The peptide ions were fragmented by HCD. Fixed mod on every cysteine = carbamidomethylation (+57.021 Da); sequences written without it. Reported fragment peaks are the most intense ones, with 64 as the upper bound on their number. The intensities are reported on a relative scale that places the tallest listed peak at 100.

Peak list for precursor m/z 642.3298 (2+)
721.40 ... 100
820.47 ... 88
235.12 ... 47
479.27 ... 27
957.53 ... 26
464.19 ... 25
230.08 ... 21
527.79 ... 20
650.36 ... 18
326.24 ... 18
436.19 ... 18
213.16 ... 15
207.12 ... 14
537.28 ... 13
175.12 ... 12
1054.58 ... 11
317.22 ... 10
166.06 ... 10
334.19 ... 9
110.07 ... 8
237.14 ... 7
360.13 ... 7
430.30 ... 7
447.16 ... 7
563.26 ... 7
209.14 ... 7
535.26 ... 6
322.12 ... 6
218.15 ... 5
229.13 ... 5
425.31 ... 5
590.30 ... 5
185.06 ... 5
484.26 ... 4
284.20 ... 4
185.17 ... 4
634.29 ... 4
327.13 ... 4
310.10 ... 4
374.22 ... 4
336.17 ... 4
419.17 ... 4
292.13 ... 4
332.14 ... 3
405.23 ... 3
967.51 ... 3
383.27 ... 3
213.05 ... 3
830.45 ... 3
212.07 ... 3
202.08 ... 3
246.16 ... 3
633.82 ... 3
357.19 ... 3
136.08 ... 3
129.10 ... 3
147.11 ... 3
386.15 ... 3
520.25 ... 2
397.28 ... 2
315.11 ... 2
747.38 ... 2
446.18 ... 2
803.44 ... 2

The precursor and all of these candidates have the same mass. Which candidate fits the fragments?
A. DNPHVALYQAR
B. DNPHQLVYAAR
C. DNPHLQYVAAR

Option A.

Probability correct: 99%
Annotated peaks: 721.40 [y6] | 820.47 [y7] | 235.12 [int. PH] | 479.27 [y8^2] | 957.53 [y8] | 464.19 [b4] | 230.08 [b2] | 527.79 [y9^2] | 650.36 [y5] | 436.19 [a4] | 207.12 [int. PH-CO] | 537.28 [y4] | 175.12 [y1] | 1054.58 [y9] | 334.19 [int. PHV] | 110.07 [immonium H] | 237.14 [int. HV] | 447.16 [b4-NH3] | 563.26 [b5] | 209.14 [int. HV-CO] | 535.26 [a5] | 229.13 [y2-NH3] | 284.20 [int. VAL] | 634.29 [b6] | 327.13 [b3] | 310.10 [b3-NH3] | 374.22 [y3] | 292.13 [int. YQ] | 405.23 [int. PHVA] | 213.05 [b2-NH3] | 212.07 [b2-H2O] | 202.08 [a2] | 246.16 [y2] | 633.82 [precursor-NH3^2] | 357.19 [y3-NH3] | 136.08 [immonium Y] | 520.25 [y4-NH3] | 747.38 [b7] | 446.18 [b4-H2O] | 803.44 [y7-NH3]